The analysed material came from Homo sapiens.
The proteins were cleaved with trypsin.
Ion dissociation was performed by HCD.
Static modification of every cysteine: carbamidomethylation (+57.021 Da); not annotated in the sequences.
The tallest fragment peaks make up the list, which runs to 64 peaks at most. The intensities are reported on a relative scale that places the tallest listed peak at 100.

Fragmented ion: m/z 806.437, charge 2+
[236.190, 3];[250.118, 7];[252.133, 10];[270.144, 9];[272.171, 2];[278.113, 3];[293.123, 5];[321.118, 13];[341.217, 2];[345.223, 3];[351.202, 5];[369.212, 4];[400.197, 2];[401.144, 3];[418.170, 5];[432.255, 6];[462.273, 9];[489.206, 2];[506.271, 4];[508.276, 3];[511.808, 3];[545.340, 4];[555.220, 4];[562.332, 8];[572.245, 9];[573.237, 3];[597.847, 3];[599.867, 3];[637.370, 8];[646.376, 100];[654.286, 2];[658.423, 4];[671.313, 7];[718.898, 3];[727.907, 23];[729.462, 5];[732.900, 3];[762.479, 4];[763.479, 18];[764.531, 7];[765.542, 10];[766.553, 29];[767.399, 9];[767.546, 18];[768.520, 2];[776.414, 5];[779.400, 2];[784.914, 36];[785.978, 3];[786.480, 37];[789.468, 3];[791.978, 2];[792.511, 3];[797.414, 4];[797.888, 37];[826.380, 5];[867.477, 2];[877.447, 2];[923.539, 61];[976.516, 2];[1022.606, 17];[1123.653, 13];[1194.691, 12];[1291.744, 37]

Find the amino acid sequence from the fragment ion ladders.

Precursor (2+) at m/z 806.437: neutral mass 1610.859 Da.

y ions: C-terminus first, starting mass water plus a proton (19.018):
y(n) 345.223: +326.205 = unidentified residues
y(n) 432.255: +87.032 = S
y(n) 545.340: +113.085 = L/I
y(n) 658.423: +113.083 = L/I
y(n) 729.462: +71.039 = A
y(n) 786.480: +57.018 = G
y(n) 923.539: +137.059 = H
y(n) 1022.606: +99.067 = V
y(n) 1123.653: +101.047 = T
y(n) 1194.691: +71.038 = A
y(n) 1291.744: +97.053 = P
Subtracting the last y ion from MH+: 320.12 = unidentified residues

Here is the b series, read from the N-terminus and starting from a proton (1.007):
b(n) 321.118: +320.111 = unidentified residues
b(n) 418.170: +97.052 = P
b(n) 489.206: +71.036 = A
b(n) 826.380: +337.174 = unidentified residues

That gives <320.111>PATVHGALLS<326.205>; these steps do not settle the rest. Leu and Ile weigh the same, so both are written L.

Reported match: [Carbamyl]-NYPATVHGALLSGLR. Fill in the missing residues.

Gap 320.111 -> [Carbamyl]-NY (320.112)
Gap 326.205 -> GLR (326.207)
Total: 1610.853 Da calculated, 1610.859 Da from the precursor.

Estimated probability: 90%
Peak assignments: 345.22: y3 | 432.26: y4 | 545.34: y5 | 658.42: y6 | 729.46: y7 | 786.48: y8 | 923.54: y9 | 462.27: y9++ | 1022.61: y10 | 511.81: y10++ | 1123.65: y11 | 562.33: y11++ | 1194.69: y12 | 597.85: y12++ | 1291.74: y13 | 646.38: y13++ | 727.91: y14++ | 321.12: b2 | 418.17: b3 | 489.21: b4 | 826.38: b7 | 637.37: y13-H2O++ | 718.90: y14-H2O++ | 401.14: b3-NH3 | 572.25: b5-H2O | 671.31: b6-H2O | 293.12: a2 | 252.13: internal PAT-H2O | 270.14: internal PAT | 369.21: internal PATV | 506.27: internal PATVH